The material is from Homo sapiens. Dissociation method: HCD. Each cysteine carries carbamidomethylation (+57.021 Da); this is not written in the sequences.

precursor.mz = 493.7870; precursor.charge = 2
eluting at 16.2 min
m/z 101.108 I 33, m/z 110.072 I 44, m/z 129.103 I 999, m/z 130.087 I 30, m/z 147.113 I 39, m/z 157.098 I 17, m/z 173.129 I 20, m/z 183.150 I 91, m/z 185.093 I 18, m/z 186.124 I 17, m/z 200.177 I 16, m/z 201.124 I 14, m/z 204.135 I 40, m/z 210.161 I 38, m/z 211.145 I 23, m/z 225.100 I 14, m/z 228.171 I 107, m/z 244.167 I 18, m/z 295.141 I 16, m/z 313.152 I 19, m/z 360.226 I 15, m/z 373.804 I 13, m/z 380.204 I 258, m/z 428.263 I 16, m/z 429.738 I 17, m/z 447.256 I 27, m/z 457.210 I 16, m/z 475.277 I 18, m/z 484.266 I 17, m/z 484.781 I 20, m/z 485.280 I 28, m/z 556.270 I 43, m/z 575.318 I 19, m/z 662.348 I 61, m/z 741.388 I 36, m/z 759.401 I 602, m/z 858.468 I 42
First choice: KVPSQSGVGK
ID confidence: 0.99
Next best: none
Formula: C42H75N13O14; Monoisotopic mass: 985.5556 Da; Precursor mass error: +3.9 ppm; Intensity explained: 89%; Backbone bonds with an ion: 8 of 9; Source protein: Atypical chemokine receptor 4 (ACKR4, Q9NPB9); Position in protein: 143-152; Order not shown by the fragments: G7-V8
Assigned peaks: 101.108: a1+ | 129.103: y1-H2O+ | 130.087: y1-NH3+ | 147.113: y1+ | 157.098: internal-GV | 185.093: internal-PS | 186.124: y2-H2O+ | 200.177: a2+ | 204.135: y2+ | 210.161: b2-H2O+ | 211.145: b2-NH3+ | 228.171: b2+ | 295.141: internal-PSQ-H2O | 313.152: internal-PSQ | 360.226: y4+ | 380.204: y8++ | 429.738: y9++ | 447.256: y5+ | 484.781: prec-H2O++ | 556.270: internal-PSQSGV | 575.318: y6+ | 662.348: y7+ | 741.388: y8-H2O+ | 759.401: y8+ | 858.468: y9+